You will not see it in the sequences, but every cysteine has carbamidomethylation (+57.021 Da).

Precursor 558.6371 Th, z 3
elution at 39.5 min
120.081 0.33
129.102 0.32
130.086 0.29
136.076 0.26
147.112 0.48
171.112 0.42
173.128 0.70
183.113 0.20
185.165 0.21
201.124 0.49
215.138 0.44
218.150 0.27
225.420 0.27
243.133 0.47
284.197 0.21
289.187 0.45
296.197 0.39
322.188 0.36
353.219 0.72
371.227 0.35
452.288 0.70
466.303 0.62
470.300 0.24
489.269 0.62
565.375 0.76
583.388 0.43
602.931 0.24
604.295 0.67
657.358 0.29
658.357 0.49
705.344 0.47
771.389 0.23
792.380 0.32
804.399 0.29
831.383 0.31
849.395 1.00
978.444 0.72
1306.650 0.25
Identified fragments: y1-H2O at 129.102, y1-NH3 at 130.086, y1 at 147.112, b2 at 171.112, y2-NH3 at 201.124, internal LT at 215.138, y2 at 218.150, internal LE at 243.133, y3 at 289.187, internal GVLT at 371.227, b5-H2O at 466.303, y5 at 489.269, b6-H2O at 565.375, b6 at 583.388, y6 at 604.295, y7 at 705.344, y8 at 792.380, y9-H2O at 831.383, y9 at 849.395, y10 at 978.444
Candidate peptides:
- IGVLTVLEGSTDEAAAK, probability 98%
Calculated mass: 1672.8883 Da
Error: +0.7 ppm
Intensity explained: 61%
Cleavages seen: 11 of 16
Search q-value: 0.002
Residues whose order the peaks leave open: I1-G2, V3-V6, E13-A14

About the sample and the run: The digesting enzyme was trypsin. These are HCD spectra acquired on Q Exactive HF.